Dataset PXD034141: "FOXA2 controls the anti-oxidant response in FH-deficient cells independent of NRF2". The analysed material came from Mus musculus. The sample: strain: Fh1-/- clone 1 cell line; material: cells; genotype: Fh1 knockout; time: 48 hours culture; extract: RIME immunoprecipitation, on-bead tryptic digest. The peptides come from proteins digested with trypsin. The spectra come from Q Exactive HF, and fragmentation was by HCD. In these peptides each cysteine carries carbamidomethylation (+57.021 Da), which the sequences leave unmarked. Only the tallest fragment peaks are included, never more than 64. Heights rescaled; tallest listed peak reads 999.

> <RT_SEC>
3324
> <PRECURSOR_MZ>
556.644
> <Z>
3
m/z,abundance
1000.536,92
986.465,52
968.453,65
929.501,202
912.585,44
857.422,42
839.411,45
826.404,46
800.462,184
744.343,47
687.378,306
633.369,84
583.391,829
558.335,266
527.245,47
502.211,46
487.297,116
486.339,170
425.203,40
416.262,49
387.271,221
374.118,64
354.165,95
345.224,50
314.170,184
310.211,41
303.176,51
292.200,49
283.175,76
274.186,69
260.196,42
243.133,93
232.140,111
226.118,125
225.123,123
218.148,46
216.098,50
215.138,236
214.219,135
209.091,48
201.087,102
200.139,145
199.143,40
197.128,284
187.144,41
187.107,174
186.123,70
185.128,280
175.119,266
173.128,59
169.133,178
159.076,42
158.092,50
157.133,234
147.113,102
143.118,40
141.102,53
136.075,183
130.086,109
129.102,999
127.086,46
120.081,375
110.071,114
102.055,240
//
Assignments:
175.119 y(1)
274.186 y(2)
387.271 y(3)
486.339 y(4)
583.391 y(5)
292.200 y(5)^2
243.133 b(2)
857.422 b(7)
986.465 b(8)
158.092 y(1)-17
225.123 b(2)-18
354.165 b(3)-18
839.411 b(7)-18
968.453 b(8)-18
102.055 a(1)
215.138 a(2)
310.211 internal PVI
374.118 internal DEE
502.211 internal KDEE
Best match: ELELKDEEVPVIVR [99%]
Modified residues: none
Chemical formula: C74H126N18O25
Calculated mass: 1666.9142 Da
Explained intensity: 31%
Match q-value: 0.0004
Protein: Centrosomal protein of 152 kDa (Cep152, A2AUM9)
Taxon: Mus musculus
Residues whose order the peaks leave open: E1-L2, E3-E7